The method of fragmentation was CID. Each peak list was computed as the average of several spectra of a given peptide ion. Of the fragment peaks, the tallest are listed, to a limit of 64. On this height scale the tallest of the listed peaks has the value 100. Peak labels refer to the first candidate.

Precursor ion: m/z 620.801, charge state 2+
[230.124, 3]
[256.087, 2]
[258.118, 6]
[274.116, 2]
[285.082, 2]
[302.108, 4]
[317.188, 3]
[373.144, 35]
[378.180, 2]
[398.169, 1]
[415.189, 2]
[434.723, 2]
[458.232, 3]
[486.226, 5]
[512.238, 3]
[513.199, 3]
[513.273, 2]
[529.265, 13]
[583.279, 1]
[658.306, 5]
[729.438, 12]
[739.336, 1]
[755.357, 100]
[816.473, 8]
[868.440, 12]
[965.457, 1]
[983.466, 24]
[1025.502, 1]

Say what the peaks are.
y3 317.188; y5 529.265; y6 658.306; y7 755.357; y7++ 378.180; y8 868.440; y8++ 434.723; y9 983.466; b2 258.118; b3 373.144; b4 486.226; b5 583.279; y4-NH3 415.189; y5-NH3 512.238; y9-H2O 965.457; a2 230.124; a4 458.232; int WD-CO 274.116; int WD 302.108

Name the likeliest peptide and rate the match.
1. AWDLPEPDAAR: confident

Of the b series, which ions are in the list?
b2, b3, b4 and b5.

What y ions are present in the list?
y3, y5, y6, y7, y8 and y9.

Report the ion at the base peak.
m/z 755.357 is due to y7, that is, the last 7 residues (PEPDAAR), charge 1+.